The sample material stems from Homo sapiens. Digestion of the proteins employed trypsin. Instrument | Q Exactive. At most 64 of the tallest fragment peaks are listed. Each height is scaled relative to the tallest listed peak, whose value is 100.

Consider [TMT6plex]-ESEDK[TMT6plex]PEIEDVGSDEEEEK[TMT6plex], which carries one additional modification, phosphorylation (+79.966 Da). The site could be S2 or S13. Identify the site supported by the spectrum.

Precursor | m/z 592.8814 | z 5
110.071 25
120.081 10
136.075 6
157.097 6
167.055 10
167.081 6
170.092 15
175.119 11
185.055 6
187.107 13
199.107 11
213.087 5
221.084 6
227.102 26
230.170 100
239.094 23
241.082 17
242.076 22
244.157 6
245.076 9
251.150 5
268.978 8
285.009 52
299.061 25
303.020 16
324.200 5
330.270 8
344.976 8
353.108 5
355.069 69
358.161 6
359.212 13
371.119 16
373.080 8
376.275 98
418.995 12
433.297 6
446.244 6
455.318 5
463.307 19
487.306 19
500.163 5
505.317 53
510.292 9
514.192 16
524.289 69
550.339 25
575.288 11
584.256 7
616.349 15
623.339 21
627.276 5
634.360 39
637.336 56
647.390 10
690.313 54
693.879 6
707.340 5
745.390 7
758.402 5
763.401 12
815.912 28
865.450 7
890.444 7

What is seen for b5^2+ at 524.289, b7^2+ at 637.336 and b4 at 690.313 fits S13 and does not fit S2. Result: site S13, [TMT6plex]-ESEDK[TMT6plex]PEIEDVGS[Phospho]DEEEEK[TMT6plex].

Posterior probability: 0.99
Assignments:
  376.275 y1
  505.317 y2
  634.360 y3
  763.401 y4
  359.212 b1
  446.244 b2
  575.288 b3
  690.313 b4
  524.289 b5^2+
  637.336 b7^2+
  693.879 b8^2+
  758.402 b9^2+
  815.912 b10^2+
  865.450 b11^2+
  487.306 y2-H2O
  244.157 y2-H2O^2+
  616.349 y3-H2O
  745.390 y4-H2O
  157.097 internal-VG
  199.107 internal-PE-CO
  227.102 internal-PE
  245.076 internal-ED
  358.161 internal-IED
  455.318 internal-K[TMT6plex]P
  584.256 internal-PEIED
  230.170 whole tag